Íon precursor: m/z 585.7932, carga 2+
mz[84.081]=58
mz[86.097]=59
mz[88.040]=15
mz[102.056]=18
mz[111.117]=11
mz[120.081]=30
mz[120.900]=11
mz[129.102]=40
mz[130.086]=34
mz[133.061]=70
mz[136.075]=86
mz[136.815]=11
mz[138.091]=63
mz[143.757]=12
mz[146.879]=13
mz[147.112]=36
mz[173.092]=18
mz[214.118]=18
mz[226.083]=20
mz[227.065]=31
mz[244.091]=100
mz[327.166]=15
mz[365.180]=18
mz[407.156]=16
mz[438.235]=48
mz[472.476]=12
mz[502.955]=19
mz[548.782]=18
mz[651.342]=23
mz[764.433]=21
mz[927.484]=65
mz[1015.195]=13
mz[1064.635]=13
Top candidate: DQYLNVYQK, 0.99
PTMs: none | Calculated monoisotopic mass: 1169.5717 Da | Share of listed intensity explained: 65% | Precursor neutral mass: 1169.572 Da
Peaks accounted for: 84.08 is K-NH3 immonium; 86.10 is L/I immonium; 88.04 is a1+; 129.10 is y1-H2O+; 130.09 is y1-NH3+; 136.08 is Y immonium; 147.11 is y1+; 214.12 is int(NV); 226.08 is b2-H2O+; 227.07 is b2-NH3+; 244.09 is b2+; 407.16 is b3+; 438.24 is y3+; 651.34 is y5+; 764.43 is y6+; 927.48 is y7+

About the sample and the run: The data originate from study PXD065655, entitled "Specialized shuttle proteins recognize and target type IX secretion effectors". Organism: Flavobacterium johnsoniae. Sample details: strain: CJ1827 (streptomycin-resistant derivative of ATCC 17061); material: cell lysate; medium: Casitone Yeast Extract (CYE); extract: anti-GFP co-immunoprecipitation after DSSO cross-linking. Enzyme used for proteolysis: trypsin. The mass spectrometer used for acquisition was Q Exactive Plus. These are deconvoluted peaks, so an ion of higher charge, the precursor included, can appear at its 1+ m/z.